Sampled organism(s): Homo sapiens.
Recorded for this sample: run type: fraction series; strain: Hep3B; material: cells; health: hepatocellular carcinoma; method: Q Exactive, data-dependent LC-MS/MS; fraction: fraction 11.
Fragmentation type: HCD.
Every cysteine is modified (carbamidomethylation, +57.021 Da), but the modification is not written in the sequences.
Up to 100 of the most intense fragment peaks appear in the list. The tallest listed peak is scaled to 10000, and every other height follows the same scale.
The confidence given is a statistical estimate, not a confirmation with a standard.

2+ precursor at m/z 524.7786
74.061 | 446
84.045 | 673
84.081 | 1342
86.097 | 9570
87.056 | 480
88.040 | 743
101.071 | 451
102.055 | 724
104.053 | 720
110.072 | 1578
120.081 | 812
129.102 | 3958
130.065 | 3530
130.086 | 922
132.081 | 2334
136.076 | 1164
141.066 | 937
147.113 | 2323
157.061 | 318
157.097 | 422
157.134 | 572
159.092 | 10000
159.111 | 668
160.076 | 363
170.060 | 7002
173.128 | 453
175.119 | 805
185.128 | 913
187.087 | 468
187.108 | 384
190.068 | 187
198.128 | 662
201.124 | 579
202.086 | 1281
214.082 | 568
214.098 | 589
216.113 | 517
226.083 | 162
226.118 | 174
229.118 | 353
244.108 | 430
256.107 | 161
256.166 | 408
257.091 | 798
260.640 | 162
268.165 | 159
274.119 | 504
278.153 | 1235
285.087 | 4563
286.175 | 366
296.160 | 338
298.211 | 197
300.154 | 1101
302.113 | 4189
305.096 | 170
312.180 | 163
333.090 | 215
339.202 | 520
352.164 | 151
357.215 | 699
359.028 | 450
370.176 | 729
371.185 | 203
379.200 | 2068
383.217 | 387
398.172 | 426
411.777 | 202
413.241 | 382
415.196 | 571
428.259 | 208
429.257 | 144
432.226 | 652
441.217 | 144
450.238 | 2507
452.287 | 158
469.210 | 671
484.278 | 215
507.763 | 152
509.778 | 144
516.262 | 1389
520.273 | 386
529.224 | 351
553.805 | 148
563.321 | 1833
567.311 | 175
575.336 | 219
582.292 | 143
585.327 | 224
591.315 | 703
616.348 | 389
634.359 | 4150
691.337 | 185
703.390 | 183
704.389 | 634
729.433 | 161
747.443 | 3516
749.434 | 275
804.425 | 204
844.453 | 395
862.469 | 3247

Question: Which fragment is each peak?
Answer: 147.113 is y1, 278.153 is y2, 379.200 is y3, 450.238 is y4, 563.321 is y5, 634.359 is y6, 747.443 is y7, 862.469 is y8, 302.113 is b2, 415.196 is b3, 129.102 is y1-H2O, 130.086 is y1-NH3, 432.226 is y4-H2O, 616.348 is y6-H2O, 729.433 is y7-H2O, 844.453 is y8-H2O, 274.119 is a2, 516.262 is prec-NH3(2+), 157.134 is internal IA-CO, 185.128 is internal IA, 201.124 is internal DI-CO, 229.118 is internal DI, 256.166 is internal AIA, 268.165 is internal IAT-H2O, 286.175 is internal IAT, 298.211 is internal IAI, 300.154 is internal DIA, 357.215 is internal AIAT, 413.241 is internal DIAI, 74.061 is T immonium, 84.081 is K-NH3 immonium, 86.097 is L/I immonium, 88.040 is D immonium, 104.053 is M immonium, 159.092 is W immonium

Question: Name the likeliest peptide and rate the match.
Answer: WDIAIATMK (almost certain)

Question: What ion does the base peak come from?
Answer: mz=159.092; ion=W immonium; description=the immonium ion of tryptophan

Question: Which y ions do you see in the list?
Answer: y1, y2, y3, y4, y5, y6, y7 and y8.